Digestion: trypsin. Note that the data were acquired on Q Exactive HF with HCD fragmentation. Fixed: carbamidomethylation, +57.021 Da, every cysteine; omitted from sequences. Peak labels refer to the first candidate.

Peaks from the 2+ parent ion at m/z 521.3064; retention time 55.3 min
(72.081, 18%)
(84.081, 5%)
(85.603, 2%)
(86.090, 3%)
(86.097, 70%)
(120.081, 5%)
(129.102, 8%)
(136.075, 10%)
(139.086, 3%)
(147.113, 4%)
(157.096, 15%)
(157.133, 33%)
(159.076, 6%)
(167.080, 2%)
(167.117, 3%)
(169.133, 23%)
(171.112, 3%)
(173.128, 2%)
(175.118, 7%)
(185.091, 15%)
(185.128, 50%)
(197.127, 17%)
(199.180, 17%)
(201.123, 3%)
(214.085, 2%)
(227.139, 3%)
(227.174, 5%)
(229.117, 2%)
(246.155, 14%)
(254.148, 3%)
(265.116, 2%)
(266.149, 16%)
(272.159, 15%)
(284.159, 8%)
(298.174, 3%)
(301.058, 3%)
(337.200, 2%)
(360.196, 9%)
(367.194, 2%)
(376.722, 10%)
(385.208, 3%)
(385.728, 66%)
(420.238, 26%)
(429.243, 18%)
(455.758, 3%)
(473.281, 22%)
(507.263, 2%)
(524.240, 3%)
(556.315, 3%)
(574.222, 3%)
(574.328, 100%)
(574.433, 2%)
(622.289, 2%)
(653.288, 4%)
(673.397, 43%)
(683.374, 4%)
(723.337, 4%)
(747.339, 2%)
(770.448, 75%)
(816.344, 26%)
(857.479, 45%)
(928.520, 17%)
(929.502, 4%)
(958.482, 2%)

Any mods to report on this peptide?
No, none.

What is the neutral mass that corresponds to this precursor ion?
(m/z − 1.00728) × 2 = 1040.598 Da.

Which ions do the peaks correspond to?
72.081 -> imm(V) | 86.097 -> imm(L/I) | 157.096 -> SP-28 internal | 157.133 -> a2 | 159.076 -> AS internal | 167.080 -> SP-18 internal | 167.117 -> b2-18 | 169.133 -> PV-28 internal | 173.128 -> VT-28 internal | 175.118 -> y1 | 185.091 -> SP internal | 185.128 -> b2 | 197.127 -> PV internal | 201.123 -> VT internal | 246.155 -> y2 | 254.148 -> b3-18 | 266.149 -> SPV-18 internal | 272.159 -> b3 | 284.159 -> SPV internal | 298.174 -> PVT internal | 337.200 -> y6(2+) | 360.196 -> y3 | 376.722 -> y7-18(2+) | 385.208 -> SPVT internal | 385.728 -> y7(2+) | 420.238 -> y8-18(2+) | 429.243 -> y8(2+) | 455.758 -> y9-18(2+) | 473.281 -> y4 | 556.315 -> y5-18 | 574.328 -> y5 | 673.397 -> y6 | 770.448 -> y7 | 857.479 -> y8 | 928.520 -> y9

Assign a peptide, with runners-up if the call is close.
1. LASPVTLNAR, probability 99%

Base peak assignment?
The signal at m/z 574.328 corresponds to y5, namely the last 5 residues (TLNAR), charge 1+.

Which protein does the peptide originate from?
Anionic trypsin-2 (Prss2, P07146, Mus musculus), residues 113 to 122 (shared; other genes: 2).

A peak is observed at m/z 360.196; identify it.
m/z 360.196 = y3; the last 3 residues (NAR), charge 1+.